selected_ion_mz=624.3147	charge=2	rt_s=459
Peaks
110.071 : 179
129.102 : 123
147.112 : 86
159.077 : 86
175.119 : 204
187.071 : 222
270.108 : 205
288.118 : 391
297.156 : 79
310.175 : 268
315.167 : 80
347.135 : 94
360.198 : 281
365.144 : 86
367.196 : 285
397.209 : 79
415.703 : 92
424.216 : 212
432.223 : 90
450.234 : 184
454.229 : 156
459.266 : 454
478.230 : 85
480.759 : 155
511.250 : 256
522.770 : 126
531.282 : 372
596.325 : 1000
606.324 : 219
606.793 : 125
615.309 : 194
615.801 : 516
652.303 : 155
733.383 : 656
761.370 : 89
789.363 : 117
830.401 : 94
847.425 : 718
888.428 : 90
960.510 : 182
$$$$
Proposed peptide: GETLNHHVNAR (0.99)
Precursor error: -1.5 ppm
Share of listed intensity explained: 78%
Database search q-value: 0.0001
Residues the ladder does not order: G1-E2, N9-A10
Peak labels:
m/z 110.071: imm. H
m/z 159.077: a2
m/z 175.119: y1
m/z 187.071: b2
m/z 270.108: b3-H2O
m/z 288.118: b3
m/z 360.198: y3
m/z 367.196: y6++
m/z 415.703: y7-NH3++
m/z 424.216: y7++
m/z 459.266: y4
m/z 480.759: y8++
m/z 522.770: y9-NH3++
m/z 531.282: y9++
m/z 596.325: y5
m/z 615.309: p-H2O++
m/z 615.801: p-NH3++
m/z 652.303: b6
m/z 733.383: y6
m/z 761.370: a7
m/z 789.363: b7
m/z 830.401: y7-NH3
m/z 847.425: y7
m/z 888.428: b8
m/z 960.510: y8

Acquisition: The analysed material came from Homo sapiens. Recorded for this sample: material: right atrium biopsy; clinical group: mitral valve regurgitation; fraction: 4. Proteins were cut into peptides with trypsin. Mass spectrometer: Q Exactive. Fragmentation method: HCD.